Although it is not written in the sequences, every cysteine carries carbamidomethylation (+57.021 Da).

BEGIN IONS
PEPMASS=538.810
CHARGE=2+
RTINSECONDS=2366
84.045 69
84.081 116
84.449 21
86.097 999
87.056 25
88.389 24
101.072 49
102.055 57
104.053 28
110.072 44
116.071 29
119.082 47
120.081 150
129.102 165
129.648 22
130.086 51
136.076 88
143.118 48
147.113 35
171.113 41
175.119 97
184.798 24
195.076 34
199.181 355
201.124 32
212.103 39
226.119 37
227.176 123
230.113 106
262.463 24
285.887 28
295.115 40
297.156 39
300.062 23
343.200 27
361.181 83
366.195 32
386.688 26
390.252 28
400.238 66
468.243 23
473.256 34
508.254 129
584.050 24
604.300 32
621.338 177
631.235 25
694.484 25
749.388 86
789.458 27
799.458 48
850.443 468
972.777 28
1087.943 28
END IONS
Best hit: LITQLFGER, probability 0.99
Formula: C49H81N13O14 | Monoisotopic mass: 1075.6026 Da | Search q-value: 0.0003 | From protein: Pyruvate:ferredoxin oxidoreductase (nifJ, B0MBA7) | Species: Anaerostipes caccae | Neutral mass: 1075.605 Da
What each peak is: 175.119: y1, 361.181: y3, 508.254: y4, 621.338: y5, 749.388: y6, 850.443: y7, 227.176: b2, 604.300: y5-NH3, 366.195: y6-H2O^2, 473.256: y8-H2O^2, 199.181: a2, 212.103: internal-TQ-H2O, 230.113: internal-TQ, 343.200: internal-ITQ, 84.045: imm. E-H2O, 86.097: imm. L/I, 101.072: imm. Q, 102.055: imm. E, 120.081: imm. F

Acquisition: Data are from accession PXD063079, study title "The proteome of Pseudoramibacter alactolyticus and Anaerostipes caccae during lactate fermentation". Organisms in this study: Anaerostipes caccae and Pseudoramibacter alactolyticus. Cleaved with trypsin. Spectra were recorded on Q Exactive using HCD fragmentation.